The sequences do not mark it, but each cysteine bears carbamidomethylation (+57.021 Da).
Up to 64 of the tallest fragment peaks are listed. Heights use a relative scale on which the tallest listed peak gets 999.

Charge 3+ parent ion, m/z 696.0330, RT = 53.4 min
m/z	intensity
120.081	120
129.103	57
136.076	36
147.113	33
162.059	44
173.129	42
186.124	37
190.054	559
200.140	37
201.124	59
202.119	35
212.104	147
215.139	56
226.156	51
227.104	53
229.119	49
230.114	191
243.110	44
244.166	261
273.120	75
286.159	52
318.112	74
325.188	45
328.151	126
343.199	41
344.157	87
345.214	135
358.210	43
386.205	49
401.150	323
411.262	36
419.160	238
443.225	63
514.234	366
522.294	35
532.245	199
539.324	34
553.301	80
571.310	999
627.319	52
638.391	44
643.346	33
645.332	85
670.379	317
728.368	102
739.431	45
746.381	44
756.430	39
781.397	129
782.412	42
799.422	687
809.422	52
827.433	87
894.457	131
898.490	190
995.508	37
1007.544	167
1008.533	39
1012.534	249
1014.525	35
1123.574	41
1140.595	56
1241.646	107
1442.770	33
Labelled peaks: y1 +K (147.113), y2 +P (244.166), y3 +T (345.214), y5 +PE (571.310), y5²⁺ (286.159), y6 +V (670.379), y7 +E (799.422), y8 +V (898.490), y9 +N (1012.534), y10 +Q (1140.595), y11 +T (1241.646), b1 +[Acetyl]-M[Oxidation] (190.054), b2 +Q (318.112), b3 +T (419.160), b4 +L (532.245), b5 +L (645.332), b6 +T (746.381), y1-H2O (129.103), y2-H2O (226.156), y4-NH3²⁺ (229.119), y5-H2O (553.301), y9-NH3 (995.508), y10-NH3 (1123.574), b3-H2O (401.150), b4-H2O (514.234), b5-H2O (627.319), b6-H2O (728.368), b7-H2O (827.433), a1 (162.059), internal-TV-CO (173.129), internal-TV (201.124), internal-QT-CO (202.119), internal-QT-H2O (212.104), internal-TL (215.139), internal-PE (227.104), internal-QT (230.114), internal-QN (243.110), internal-QTL-H2O (325.188), internal-PET (328.151), internal-QTL (343.199), internal-TQN (344.157), internal-VTQN (443.225)
Plausible peptides:
1. [Acetyl]-M[Oxidation]QTLLTVTQNVEVPETPK [99%]
Modified residues: acetylation on the N-terminus and oxidation on M1
Formula: C90H152N22O32S
Bond coverage: 16 of 17
Protein match: Melanoma-associated antigen D2 (MAGED2, Q9UNF1)
Taxon: Homo sapiens
Neutral mass: 2085.077 Da
Order taken from the database: P14-E15

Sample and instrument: The origin of the sample is Homo sapiens. Tandem mass spectra were obtained by HCD.